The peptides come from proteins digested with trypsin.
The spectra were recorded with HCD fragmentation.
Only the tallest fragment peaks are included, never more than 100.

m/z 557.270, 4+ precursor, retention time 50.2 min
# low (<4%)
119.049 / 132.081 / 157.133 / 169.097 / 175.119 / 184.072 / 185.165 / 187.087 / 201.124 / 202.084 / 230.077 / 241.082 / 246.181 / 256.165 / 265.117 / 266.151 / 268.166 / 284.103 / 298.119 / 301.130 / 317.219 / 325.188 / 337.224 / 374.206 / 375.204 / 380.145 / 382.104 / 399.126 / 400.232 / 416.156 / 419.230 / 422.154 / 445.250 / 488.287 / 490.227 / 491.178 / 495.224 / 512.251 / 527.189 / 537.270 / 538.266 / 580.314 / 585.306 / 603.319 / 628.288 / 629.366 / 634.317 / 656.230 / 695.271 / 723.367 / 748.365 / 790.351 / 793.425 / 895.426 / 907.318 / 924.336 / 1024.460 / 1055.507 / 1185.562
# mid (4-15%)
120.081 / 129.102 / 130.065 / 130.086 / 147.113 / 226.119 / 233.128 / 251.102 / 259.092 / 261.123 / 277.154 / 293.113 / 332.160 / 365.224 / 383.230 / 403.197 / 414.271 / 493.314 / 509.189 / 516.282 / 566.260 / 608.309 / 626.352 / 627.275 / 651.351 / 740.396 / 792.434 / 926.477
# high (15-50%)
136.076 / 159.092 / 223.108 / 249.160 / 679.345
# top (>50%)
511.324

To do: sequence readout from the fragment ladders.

The precursor at m/z 557.270, charge 4+, has a neutral mass of 2225.051 Da.

y ions read from the C-terminal end; the starting point is water plus a proton (19.018):
y1 147.113: +128.095 = K
y2 246.181: +99.068 = V
y3 317.219: +71.038 = A
y4 414.271: +97.052 = P
y5 511.324: +97.053 = P
y6 626.352: +115.028 = D
y7 740.396: +114.044 = N
y8 926.477: +186.081 = W
y9 1055.507: +129.030 = E
The last y ion falls 1170.55 short of MH+, which corresponds to a gap of unknown composition

From a start of one proton (1.007), the b ions read from the N-terminal end:
b2 277.154: +276.147 = a gap that could be L/I + Y
b3 374.206: +97.052 = P
b4 537.270: +163.064 = Y
b5 608.309: +71.039 = A
b6 679.345: +71.036 = A
b7 792.434: +113.089 = L/I

Between the cleavages of b 792.434 and y 1055.507, by the precursor mass: 379.12 = a gap of unknown composition

These singly charged ions give only part of the sequence: [gap 276.147]PYAAL[gap 379.12]EWNDPPAVK. Leu and Ile weigh the same, so both are written L.

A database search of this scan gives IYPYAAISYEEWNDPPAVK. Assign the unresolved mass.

276.147: IY, 276.147 by calculation
379.12: SYE, 379.138 by calculation
Calculated mass 2225.068 Da; observed 2225.051 Da.

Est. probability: 90%
Fragment matches:
- y(5), 511.324
- Imm-Y, 136.076
- b(6), 679.345
- a(2), 249.160
- Imm-W, 159.092
- internal SY-28, 223.108
- y(4), 414.271
- internal PYA, 332.160
- internal PYAAI, 516.282
- internal PYAA, 403.197
- b(2), 277.154
- y(7), 740.396
- internal SY, 251.102
- internal YP, 261.123
- y(1), 147.113
- b(5), 608.309
- y(6), 626.352
- a(6), 651.351
- internal EE, 259.092
- internal YE, 293.113
- y(1)-17, 130.086
- internal YP-28, 233.128
- y(1)-18, 129.102
- b(7), 792.434
- y(8), 926.477
- internal SYEE, 509.189
- y(2), 246.181
- internal EE-18, 241.082
- internal SYE, 380.145
- internal YE-28, 265.117
- internal YEE, 422.154
- internal PPA, 266.151
- y(9), 1055.507
- y(3), 317.219
- internal ND, 230.077
- y(5)(2+), 256.165
- internal PAV, 268.166
- internal WND, 416.156
- internal IS, 201.124
- b(4), 537.270
- b(3), 374.206
- y(7)-17, 723.367
- internal WN, 301.130
- internal YPYA, 495.224
- internal PA, 169.097
- a(5), 580.314
- internal ND-28, 202.084
- internal YAAI, 419.230